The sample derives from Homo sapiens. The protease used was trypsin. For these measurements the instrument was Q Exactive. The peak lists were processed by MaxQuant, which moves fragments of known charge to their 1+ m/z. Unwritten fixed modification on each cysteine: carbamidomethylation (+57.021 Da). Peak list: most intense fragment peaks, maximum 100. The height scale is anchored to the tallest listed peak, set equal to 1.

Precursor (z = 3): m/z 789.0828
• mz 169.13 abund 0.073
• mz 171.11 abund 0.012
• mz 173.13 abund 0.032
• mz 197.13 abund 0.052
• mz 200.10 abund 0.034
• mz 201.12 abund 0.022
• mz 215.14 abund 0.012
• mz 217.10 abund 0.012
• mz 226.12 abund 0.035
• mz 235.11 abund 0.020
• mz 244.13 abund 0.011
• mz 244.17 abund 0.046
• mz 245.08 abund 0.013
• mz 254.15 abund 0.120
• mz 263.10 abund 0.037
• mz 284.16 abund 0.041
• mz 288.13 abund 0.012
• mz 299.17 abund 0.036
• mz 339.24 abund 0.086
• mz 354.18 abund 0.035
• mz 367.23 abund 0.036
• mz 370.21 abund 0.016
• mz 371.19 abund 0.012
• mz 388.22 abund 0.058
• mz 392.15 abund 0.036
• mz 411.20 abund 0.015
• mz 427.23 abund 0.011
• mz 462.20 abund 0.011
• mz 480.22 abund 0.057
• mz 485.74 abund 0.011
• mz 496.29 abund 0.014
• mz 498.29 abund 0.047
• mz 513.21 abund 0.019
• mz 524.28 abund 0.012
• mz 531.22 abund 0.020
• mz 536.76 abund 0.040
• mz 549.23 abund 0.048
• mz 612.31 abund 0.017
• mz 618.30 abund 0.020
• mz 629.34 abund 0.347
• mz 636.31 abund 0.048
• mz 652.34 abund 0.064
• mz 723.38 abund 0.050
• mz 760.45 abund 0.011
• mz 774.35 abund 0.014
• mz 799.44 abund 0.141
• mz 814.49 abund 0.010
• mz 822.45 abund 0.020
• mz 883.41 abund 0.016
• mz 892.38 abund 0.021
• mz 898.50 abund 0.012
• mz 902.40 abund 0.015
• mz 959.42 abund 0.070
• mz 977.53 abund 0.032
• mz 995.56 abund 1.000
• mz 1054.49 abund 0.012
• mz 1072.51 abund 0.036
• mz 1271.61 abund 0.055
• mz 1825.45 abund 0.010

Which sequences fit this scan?
VTTSCPQQGLQAVPVGIPAASQR (0.99)

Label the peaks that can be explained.
169.13 internal VP-CO; 171.11 internal GL; 173.13 a2; 197.13 internal VP; 200.10 internal QA; 201.12 b2; 226.12 internal PQ; 254.15 internal PVG; 284.16 b3-H2O; 299.17 internal QGL; 354.18 internal PQQ; 367.23 internal AVPV; 370.21 internal GLQA; 371.19 b4-H2O; 411.20 internal PQQG; 427.23 internal QQGL; 498.29 y10^2; 524.28 internal PQQGL; 531.22 b5-H2O; 549.23 b5; 612.31 y6-NH3; 629.34 y6; 652.34 internal PQQGLQ; 774.35 b7; 799.44 y8; 898.50 y9; 902.40 b8; 959.42 b9; 995.56 y10; 1054.49 b10-H2O; 1072.51 b10; 1271.61 b12